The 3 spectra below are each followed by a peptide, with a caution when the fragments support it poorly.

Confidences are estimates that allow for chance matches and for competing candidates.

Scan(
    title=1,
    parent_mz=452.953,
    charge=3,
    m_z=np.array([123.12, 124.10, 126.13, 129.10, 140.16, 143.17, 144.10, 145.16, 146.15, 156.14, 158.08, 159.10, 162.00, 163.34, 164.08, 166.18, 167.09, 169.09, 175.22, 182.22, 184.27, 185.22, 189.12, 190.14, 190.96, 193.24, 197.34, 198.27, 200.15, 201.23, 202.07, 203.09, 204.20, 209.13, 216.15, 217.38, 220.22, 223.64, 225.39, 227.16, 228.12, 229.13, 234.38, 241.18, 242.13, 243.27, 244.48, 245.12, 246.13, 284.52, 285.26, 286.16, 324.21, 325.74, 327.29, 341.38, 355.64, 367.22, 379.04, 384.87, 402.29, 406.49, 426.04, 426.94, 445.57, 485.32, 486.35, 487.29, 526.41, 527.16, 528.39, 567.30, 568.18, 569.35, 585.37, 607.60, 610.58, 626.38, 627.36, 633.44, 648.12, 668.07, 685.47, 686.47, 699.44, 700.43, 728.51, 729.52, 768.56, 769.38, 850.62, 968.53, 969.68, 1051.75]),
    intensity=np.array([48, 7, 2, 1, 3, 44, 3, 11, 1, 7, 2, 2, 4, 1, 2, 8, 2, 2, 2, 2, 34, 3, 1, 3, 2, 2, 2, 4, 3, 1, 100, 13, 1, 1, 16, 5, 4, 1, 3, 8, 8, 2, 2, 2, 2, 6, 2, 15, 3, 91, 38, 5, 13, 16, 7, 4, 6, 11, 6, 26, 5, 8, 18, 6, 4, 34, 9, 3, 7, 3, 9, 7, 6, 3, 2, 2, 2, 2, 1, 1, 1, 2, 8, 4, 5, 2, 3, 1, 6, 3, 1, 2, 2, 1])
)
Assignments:
- 402.29: y4
- 202.07: y4^2
- 367.22: y11^3
- 228.12: y2-H2O
- 285.26: b5^2 or y3-H2O
Possible identities:
* QQLKASLGKVGVK picked at isotope +1	0.50
* something else	0.50

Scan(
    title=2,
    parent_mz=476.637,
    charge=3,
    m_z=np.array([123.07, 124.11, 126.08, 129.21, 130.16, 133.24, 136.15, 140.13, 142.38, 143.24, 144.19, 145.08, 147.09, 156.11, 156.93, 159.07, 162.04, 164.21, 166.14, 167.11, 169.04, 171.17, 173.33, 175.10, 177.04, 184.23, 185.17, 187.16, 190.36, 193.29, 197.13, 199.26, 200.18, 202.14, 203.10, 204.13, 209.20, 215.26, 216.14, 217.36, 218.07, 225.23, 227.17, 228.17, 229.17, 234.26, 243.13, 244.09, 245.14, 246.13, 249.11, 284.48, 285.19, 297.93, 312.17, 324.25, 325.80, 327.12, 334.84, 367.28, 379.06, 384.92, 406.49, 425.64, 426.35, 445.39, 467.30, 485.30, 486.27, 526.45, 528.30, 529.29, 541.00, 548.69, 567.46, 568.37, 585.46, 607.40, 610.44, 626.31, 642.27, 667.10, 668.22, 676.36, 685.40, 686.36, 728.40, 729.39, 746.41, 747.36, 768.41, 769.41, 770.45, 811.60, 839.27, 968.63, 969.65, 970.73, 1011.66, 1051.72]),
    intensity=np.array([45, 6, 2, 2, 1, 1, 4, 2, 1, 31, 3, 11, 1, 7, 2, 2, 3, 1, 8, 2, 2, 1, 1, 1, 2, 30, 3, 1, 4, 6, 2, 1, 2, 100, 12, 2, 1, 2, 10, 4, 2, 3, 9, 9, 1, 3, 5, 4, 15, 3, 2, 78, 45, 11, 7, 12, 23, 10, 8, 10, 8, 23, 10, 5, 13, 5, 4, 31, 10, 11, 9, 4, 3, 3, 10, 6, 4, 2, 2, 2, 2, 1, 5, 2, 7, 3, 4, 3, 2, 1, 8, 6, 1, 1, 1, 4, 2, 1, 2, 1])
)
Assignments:
- 245.14: y2
- 642.27: y6
- 968.63: y9
- 166.14: b3^2
- 324.25: b9^3
- 227.17: y2-H2O
- 768.41: b7-NH3
- 485.30: b9^2 or y9^2
Possible identities:
* MAKKKPTAIVNII picked at isotope +1	0.80
* something else	0.20

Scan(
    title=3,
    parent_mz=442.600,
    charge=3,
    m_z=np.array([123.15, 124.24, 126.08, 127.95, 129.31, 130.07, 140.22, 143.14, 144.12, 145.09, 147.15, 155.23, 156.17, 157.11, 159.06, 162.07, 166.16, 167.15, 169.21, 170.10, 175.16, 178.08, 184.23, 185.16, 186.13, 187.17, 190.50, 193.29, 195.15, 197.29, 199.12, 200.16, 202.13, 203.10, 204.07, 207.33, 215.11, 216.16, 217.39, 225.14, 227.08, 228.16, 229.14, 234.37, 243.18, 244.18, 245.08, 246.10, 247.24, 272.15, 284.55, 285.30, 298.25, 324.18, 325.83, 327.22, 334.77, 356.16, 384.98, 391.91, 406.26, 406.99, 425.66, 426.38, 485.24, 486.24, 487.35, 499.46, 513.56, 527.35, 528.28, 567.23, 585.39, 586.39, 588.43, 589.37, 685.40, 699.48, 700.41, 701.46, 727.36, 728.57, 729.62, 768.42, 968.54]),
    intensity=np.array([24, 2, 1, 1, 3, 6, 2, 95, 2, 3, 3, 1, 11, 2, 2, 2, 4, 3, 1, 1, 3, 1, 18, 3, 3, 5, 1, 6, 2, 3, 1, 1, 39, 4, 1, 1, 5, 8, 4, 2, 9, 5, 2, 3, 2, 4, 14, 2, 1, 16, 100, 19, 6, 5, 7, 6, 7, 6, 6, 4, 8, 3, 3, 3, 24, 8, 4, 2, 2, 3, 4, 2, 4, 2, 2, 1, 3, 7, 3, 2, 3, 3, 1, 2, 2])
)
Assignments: no assignments
Possible identities: no reliable match

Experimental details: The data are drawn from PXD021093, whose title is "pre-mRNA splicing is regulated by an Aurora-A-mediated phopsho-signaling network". Taxonomy: Homo sapiens. The digesting enzyme was trypsin. The peptides were measured on Orbitrap Fusion. Fragment tolerance: 0.5 m/z.